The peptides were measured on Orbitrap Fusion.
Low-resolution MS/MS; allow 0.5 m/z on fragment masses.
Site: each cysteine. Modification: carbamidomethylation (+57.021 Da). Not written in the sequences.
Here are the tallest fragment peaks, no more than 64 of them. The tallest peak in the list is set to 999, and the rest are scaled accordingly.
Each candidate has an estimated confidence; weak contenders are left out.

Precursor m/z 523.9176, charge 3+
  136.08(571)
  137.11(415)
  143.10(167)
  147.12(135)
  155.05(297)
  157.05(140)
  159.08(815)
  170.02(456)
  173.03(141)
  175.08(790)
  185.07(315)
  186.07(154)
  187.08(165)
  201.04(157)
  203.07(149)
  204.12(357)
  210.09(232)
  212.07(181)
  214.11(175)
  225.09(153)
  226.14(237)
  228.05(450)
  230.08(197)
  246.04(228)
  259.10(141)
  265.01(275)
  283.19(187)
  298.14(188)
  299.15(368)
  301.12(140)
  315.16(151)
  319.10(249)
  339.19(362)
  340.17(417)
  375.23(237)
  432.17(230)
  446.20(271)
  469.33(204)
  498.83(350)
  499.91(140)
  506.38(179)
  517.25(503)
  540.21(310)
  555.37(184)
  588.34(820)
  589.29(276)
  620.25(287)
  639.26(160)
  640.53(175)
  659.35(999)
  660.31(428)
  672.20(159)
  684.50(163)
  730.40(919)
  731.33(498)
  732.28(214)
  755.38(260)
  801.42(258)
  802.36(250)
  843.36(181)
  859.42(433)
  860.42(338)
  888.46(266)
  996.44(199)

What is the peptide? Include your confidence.
DSSGNLHGYVAEGGAK[+8.0142]
Certainty: 99%

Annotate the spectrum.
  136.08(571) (Y immonium)
  137.11(415) (unassigned)
  143.10(167) (unassigned)
  147.12(135) (unassigned)
  155.05(297) (y(1))
  157.05(140) (unassigned)
  159.08(815) (unassigned)
  170.02(456) (unassigned)
  173.03(141) (unassigned)
  175.08(790) (a(2))
  185.07(315) (unassigned)
  186.07(154) (unassigned)
  187.08(165) (unassigned)
  201.04(157) (unassigned)
  203.07(149) (b(2))
  204.12(357) (unassigned)
  210.09(232) (unassigned)
  212.07(181) (unassigned)
  214.11(175) (unassigned)
  225.09(153) (unassigned)
  226.14(237) (y(2))
  228.05(450) (unassigned)
  230.08(197) (unassigned)
  246.04(228) (unassigned)
  259.10(141) (unassigned)
  265.01(275) (unassigned)
  283.19(187) (y(3))
  298.14(188) (unassigned)
  299.15(368) (unassigned)
  301.12(140) (unassigned)
  315.16(151) (unassigned)
  319.10(249) (a(4))
  339.19(362) (unassigned)
  340.17(417) (y(4))
  375.23(237) (unassigned)
  432.17(230) (unassigned)
  446.20(271) (unassigned)
  469.33(204) (y(5))
  498.83(350) (y(10)^2+)
  499.91(140) (unassigned)
  506.38(179) (unassigned)
  517.25(503) (unassigned)
  540.21(310) (y(6))
  555.37(184) (y(11)^2+)
  588.34(820) (unassigned)
  589.29(276) (unassigned)
  620.25(287) (unassigned)
  639.26(160) (y(7))
  640.53(175) (unassigned)
  659.35(999) (unassigned)
  660.31(428) (unassigned)
  672.20(159) (unassigned)
  684.50(163) (y(14)^2+)
  730.40(919) (unassigned)
  731.33(498) (unassigned)
  732.28(214) (unassigned)
  755.38(260) (unassigned)
  801.42(258) (unassigned)
  802.36(250) (unassigned)
  843.36(181) (unassigned)
  859.42(433) (y(9))
  860.42(338) (unassigned)
  888.46(266) (unassigned)
  996.44(199) (y(10))

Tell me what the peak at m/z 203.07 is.
The ion b(2) accounts for m/z 203.07: the first 2 residues (DS), charge 1+.